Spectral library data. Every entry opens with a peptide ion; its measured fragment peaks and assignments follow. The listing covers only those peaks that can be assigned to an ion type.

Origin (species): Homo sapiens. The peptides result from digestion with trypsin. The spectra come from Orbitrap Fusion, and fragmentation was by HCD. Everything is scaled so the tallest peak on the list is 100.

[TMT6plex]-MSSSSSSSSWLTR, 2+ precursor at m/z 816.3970
[230.17,100%](cleaved tag) [175.12,44%](y1)
[159.09,30%](immonium W) [1271.58,25%](y12)
[361.21,21%](b1) [1057.47,19%](b9)
[333.22,14%](a1) [1039.47,12%](b9-H2O)
[807.38,11%](p-H2O²⁺) [970.43,10%](b8)
[259.14,10%](y2-NH3) [1184.53,10%](y11)
[1097.51,8%](y10) [1243.54,8%](b10)
[448.24,8%](b2) [1010.48,7%](y9)
[158.09,7%](y1-NH3) [709.33,6%](b5)
[796.36,6%](b6) [622.30,6%](b4)
[923.46,6%](y8) [276.16,5%](y2)
Probability: 0.99

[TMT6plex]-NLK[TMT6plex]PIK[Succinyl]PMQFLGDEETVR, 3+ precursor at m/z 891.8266
[1421.67,100%](y12) [626.90,98%](b6²⁺)
[230.17,70%](cleaved tag) [407.78,63%](b3²⁺)
[633.32,56%](y5) [814.55,45%](b3)
[512.85,45%](b5²⁺) [1065.52,45%](y9)
[175.12,35%](y1) [918.46,33%](y8)
[344.21,24%](b1) [357.16,24%](int. PMQ)
[1859.92,23%](y15) [457.30,22%](b2)
[1324.62,22%](y11) [1193.58,18%](y10)
[456.30,15%](b4²⁺) [1252.80,14%](b6)
[804.98,14%](b9²⁺) [740.95,14%](b8²⁺)
[375.23,13%](y3) [1176.55,13%](y10-NH3)
[429.30,13%](a2) [1024.68,12%](b5)
[996.69,12%](a5) [786.56,11%](a3)
[201.10,10%](int. PM-CO) [504.28,7%](y4)
[229.10,7%](int. PM) [618.39,7%](b6-NH3²⁺)
[274.19,7%](y2) [1404.64,7%](y12-NH3)
[439.26,7%](int. PIK[Succinyl])
Probability: 0.90

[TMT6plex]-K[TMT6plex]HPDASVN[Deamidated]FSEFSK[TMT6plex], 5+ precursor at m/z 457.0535
[120.08,100%](immonium F) [463.31,36%](y2)
[547.82,27%](b6²⁺) [654.87,23%](b8²⁺)
[376.27,22%](y1) [468.79,17%](b4²⁺)
[230.17,15%](cleaved tag) [362.75,14%](b2²⁺)
[610.37,14%](y3) [538.81,13%](b6-H2O²⁺)
[235.11,9%](int. FS) [597.35,9%](b7²⁺)
[504.30,8%](b5²⁺) [312.86,7%](b4³⁺)
[436.91,6%](b8³⁺) [365.55,5%](b6³⁺)
[336.54,4%](b5³⁺) [762.91,4%](b10-H2O²⁺)
[199.07,3%](int. SE-H2O) [728.91,3%](b9²⁺+i)
[728.40,3%](b9²⁺) [724.49,3%](b2)
[587.42,2%](b1) [592.36,2%](y3-H2O)
[217.08,2%](int. SE) [207.11,2%](int. FS-CO)
[721.41,2%](y4-H2O) [213.09,2%](int. PD)
[294.22,2%](b1²⁺)
Probability: 0.98

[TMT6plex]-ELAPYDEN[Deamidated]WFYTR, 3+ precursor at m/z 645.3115
[543.33,100%](b3) [472.30,50%](b2)
[120.08,48%](immonium F) [230.17,34%](cleaved tag)
[772.38,32%](y5) [586.30,32%](y4)
[359.21,30%](b1) [159.09,29%](immonium W)
[175.12,22%](y1) [887.40,16%](y6)
[136.08,16%](immonium Y) [376.15,15%](int. PYD)
[439.23,13%](y3) [515.34,12%](a3)
[444.30,11%](a2) [918.47,10%](b6)
[276.17,9%](y2) [259.14,9%](y2-NH3)
[1016.46,8%](y7) [245.08,8%](int. DE)
[331.22,8%](a1) [302.11,7%](int. N[Deamidated]W)
[274.12,7%](int. N[Deamidated]W-CO) [217.08,7%](int. DE-CO)
[803.45,5%](b5) [158.09,5%](y1-NH3)
[227.07,4%](int. DE-H2O) [569.27,3%](y4-NH3)
[1162.54,3%](b8) [334.16,3%](int. WF)
Probability: 0.99